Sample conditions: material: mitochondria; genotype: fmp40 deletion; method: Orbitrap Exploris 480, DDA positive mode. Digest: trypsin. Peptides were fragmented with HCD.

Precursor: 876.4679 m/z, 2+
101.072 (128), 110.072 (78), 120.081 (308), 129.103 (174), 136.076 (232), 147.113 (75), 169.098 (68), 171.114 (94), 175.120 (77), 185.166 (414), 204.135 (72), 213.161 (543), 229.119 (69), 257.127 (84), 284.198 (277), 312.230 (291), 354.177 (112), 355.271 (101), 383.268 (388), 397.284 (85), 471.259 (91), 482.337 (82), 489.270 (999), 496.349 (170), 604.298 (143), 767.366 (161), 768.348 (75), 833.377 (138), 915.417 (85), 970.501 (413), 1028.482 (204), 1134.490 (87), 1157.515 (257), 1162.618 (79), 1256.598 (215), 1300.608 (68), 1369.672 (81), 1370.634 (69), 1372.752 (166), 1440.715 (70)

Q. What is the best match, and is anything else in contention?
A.
1. VIVALVENFYDPSTGK	99%

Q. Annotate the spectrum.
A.
- F immonium, 120.08
- y1-H2O, 129.10
- Y immonium, 136.08
- y1, 147.11
- internal VA, 171.11
- a2, 185.17
- y2, 204.14
- b2, 213.16
- internal VE, 229.12
- internal IVA, 284.20
- b3, 312.23
- a4, 355.27
- b4, 383.27
- internal IVAL, 397.28
- y5-H2O, 471.26
- y5, 489.27
- b5, 496.35
- y6, 604.30
- y7, 767.37
- y9, 1028.48
- y10, 1157.52
- y11, 1256.60
- y12, 1369.67
- y13, 1440.72

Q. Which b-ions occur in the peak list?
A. b2, b3, b4 and b5.

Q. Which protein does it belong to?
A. Serine--tRNA ligase, mitochondrial (DIA4, P38705), residues 414 to 429.

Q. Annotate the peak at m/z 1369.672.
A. It is y12 at m/z 1369.672: the last 12 residues (LVENFYDPSTGK), charge 1+.

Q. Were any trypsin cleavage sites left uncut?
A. It has none.